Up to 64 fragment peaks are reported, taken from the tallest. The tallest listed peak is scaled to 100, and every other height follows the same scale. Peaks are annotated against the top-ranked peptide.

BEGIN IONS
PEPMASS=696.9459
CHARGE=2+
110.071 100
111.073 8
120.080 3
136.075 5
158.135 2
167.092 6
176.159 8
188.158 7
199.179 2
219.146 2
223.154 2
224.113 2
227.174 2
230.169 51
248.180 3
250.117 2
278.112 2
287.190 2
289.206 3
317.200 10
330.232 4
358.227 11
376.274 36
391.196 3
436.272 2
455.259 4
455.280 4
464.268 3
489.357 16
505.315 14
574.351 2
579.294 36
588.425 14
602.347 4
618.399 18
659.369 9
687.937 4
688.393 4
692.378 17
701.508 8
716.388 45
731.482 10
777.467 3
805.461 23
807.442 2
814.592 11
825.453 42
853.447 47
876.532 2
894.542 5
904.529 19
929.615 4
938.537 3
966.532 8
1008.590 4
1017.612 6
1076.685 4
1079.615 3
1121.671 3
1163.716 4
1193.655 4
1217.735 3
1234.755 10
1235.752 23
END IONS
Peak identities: y1 +K(+229.16) 376.27; y2 +L 489.36; y3 +V 588.43; y4 +L 701.51; y5 +L 814.59; y6 +D 929.62; y7 +F 1076.69; b1 +(+229.16)-S 317.20; b2 +F 464.27; b3 +D 579.29; b4 +L 692.38; b5 +L 805.46; b6 +V 904.53; b7 +L 1017.61; a1 289.21; a2 436.27; a5 777.47; a6 876.53; prec-H2O++ 687.94; immonium F 120.08; cleaved tag 230.17
Leading candidate: (+229.16)-SFDLLVLK(+229.16)
Probability: 0.99
PTMs: a TMT 6/10/11-plex tag on the N-terminus and a TMT 6/10/11-plex tag on K8; Elemental formula: C61[13C]8H115N11[15N]2O16; Precursor mass error: -1.5 ppm; Source protein: THO complex subunit 2 (NEMVEDRAFT_v1g80056, A7RFE1); Residues: 518-525

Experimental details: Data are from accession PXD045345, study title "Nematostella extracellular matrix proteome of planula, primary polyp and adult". Species sampled: Nematostella vectensis. Sample conditions: material: decellularized mesoglea (extracellular matrix). Protein digestion was performed with trypsin. Mass spectrometer: Q Exactive.